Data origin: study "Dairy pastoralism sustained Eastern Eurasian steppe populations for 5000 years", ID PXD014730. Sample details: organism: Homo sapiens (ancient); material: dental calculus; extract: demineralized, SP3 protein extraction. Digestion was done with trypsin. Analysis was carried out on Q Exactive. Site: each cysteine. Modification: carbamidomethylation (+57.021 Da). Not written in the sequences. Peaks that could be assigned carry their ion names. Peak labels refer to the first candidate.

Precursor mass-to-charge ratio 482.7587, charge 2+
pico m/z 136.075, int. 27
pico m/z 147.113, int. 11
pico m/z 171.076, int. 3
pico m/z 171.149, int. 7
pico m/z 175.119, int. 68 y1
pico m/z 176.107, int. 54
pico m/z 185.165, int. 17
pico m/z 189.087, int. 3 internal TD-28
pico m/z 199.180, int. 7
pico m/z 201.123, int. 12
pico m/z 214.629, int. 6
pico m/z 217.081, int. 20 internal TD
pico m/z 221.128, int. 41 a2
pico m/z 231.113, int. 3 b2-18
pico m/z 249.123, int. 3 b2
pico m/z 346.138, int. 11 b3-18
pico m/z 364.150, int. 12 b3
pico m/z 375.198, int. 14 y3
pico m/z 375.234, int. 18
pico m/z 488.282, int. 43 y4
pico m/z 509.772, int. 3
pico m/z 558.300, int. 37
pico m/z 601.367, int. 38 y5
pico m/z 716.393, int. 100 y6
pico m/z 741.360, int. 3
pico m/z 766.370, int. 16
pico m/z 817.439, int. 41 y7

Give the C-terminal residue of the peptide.
R (arginine).

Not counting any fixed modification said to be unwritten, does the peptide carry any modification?
Modifications to report: none.

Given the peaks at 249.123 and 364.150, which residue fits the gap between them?
The gap equals 115.027 and corresponds to aspartate (D), which has a residue mass of 115.027.

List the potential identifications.
FTDIIAER
Conf.: 0.99

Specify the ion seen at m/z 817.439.
m/z 817.439 represents y7, namely the last 7 residues (TDIIAER), charge 1+.

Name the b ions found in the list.
b2 and b3.

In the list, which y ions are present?
y1, y3, y4, y5, y6 and y7.